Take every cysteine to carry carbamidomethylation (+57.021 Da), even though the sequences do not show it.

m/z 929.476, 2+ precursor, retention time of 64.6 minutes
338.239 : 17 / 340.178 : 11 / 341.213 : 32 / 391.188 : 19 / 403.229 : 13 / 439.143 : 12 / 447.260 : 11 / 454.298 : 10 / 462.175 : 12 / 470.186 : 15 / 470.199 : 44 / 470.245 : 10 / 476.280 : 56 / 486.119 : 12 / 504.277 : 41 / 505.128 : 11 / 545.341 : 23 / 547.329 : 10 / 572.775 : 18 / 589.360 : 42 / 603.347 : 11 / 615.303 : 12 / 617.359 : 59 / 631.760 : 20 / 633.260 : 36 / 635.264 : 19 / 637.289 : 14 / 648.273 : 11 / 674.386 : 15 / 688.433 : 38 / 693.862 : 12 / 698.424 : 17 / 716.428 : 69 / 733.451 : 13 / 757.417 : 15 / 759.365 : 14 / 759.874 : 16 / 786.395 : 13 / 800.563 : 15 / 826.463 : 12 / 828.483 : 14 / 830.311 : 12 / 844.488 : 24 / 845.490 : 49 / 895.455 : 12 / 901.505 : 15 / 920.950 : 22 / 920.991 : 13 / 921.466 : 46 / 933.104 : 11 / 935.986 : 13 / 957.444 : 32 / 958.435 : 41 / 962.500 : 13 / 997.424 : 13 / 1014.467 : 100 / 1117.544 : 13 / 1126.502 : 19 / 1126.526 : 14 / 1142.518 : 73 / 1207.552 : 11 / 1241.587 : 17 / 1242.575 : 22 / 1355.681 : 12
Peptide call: GLGLYLVQGPNLYCYK (almost certain)
PTMs: only the fixed ones | Elemental formula: C87H132N20O23S | Matched intensity: 50% | Precursor neutral mass: 1856.937 Da | Specificity: one end was not made by the enzyme | Stretches of unproven order: G1-L4, P10-L12, C14-K16
Assignments: 470.199 [y3], 633.260 [y4], 957.444 [y7], 1014.467 [y8], 1142.518 [y9], 1241.587 [y10], 759.365 [y12^2+], 341.213 [b4], 504.277 [b5], 617.359 [b6], 716.428 [b7], 844.488 [b8], 901.505 [b9], 997.424 [y8-NH3], 698.424 [b7-H2O], 826.463 [b8-H2O], 476.280 [a5], 688.433 [a7], 920.950 [parent-NH3^2+], 648.273 [int. PNLYC]

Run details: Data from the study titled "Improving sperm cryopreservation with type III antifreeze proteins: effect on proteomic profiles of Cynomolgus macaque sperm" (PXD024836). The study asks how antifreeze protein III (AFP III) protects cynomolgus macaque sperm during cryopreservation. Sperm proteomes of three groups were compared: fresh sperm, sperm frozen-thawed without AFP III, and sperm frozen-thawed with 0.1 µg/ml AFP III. The sample: organism: Macaca fascicularis; material: sperm. Peptides were generated by digestion with trypsin. Acquisition instrument: timsTOF Pro.